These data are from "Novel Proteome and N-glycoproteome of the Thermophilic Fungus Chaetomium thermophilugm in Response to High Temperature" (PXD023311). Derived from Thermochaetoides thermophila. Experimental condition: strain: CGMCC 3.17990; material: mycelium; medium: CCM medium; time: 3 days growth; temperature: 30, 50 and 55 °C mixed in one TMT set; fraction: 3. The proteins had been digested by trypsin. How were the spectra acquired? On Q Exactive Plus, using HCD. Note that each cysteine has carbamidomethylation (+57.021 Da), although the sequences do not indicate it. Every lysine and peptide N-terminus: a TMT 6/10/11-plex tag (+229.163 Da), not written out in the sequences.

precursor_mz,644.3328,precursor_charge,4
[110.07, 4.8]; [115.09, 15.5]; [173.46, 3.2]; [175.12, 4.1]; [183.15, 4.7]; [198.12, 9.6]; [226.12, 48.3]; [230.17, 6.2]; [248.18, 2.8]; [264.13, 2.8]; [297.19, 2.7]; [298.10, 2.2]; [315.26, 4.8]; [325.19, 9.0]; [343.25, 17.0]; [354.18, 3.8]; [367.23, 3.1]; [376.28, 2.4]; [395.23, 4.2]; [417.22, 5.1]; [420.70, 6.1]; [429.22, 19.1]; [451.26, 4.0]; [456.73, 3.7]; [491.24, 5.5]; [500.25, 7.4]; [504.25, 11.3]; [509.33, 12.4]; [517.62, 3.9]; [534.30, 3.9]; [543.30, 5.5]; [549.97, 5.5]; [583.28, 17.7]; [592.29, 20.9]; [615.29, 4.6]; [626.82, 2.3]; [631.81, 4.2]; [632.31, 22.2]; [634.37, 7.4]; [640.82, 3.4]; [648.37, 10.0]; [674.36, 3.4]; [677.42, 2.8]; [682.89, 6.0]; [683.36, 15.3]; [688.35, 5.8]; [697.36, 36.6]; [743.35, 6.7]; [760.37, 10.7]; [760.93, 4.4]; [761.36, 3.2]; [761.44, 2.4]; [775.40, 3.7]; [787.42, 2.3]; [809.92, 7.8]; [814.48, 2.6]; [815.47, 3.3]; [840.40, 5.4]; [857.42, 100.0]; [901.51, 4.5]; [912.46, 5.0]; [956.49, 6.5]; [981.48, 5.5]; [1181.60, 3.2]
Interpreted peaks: 175.12 (y1 +R); 417.22 (y4 +GGQ); 504.25 (y5 +S); 632.31 (y6 +Q); 760.37 (y7 +Q); 857.42 (y8 +P); 429.22 (y8 2+); 956.49 (y9 +V); 1181.60 (y11 +PQ); 343.25 (b1 +I); 775.40 (b5); 912.46 (b6 +H); 456.73 (b6 2+); 500.25 (b7 2+ +S); 592.29 (b9 2+ +PS); 640.82 (b10 2+ +P); 697.36 (b11 2+ +I); 809.92 (b13 2+ +PQ); 615.29 (y6-NH3); 743.35 (y7-NH3); 840.40 (y8-NH3); 420.70 (y8-NH3 2+); 509.33 (b3-H3PO4); 677.42 (b5-H3PO4); 814.48 (b6-H3PO4); 901.51 (b7-H3PO4); 981.48 (b7-H2O); 451.26 (b7-H3PO4 2+); 491.24 (b7-H2O 2+); 543.30 (b9-H3PO4 2+); 583.28 (b9-H2O 2+); 631.81 (b10-H2O 2+); 648.37 (b11-H3PO4 2+); 688.35 (b11-H2O 2+); 760.93 (b13-H3PO4 2+); 315.26 (a1); 198.12 (internal PQ-CO); 226.12 (internal PQ); 325.19 (internal PQV); 354.18 (internal PQQ); 395.23 (internal PSPI); 110.07 (immonium H); 230.17 (intact tag)
Match: IPS(+79.97)PAHSPSPIPQVPQQSGGQR [98%]
Modified residues: phosphorylation on S3
Formula: C106[13C]4H178N32[15N]O36P
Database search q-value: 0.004
Protein match: MIF4G domain-containing protein (CTHT_0071550, G0SFP0)
Position in protein: 153-174
Organism: Chaetomium thermophilum
Neutral mass: 2573.302 Da
Order taken from the database: P2-A5, P8-S9, P12-Q13, G19-Q21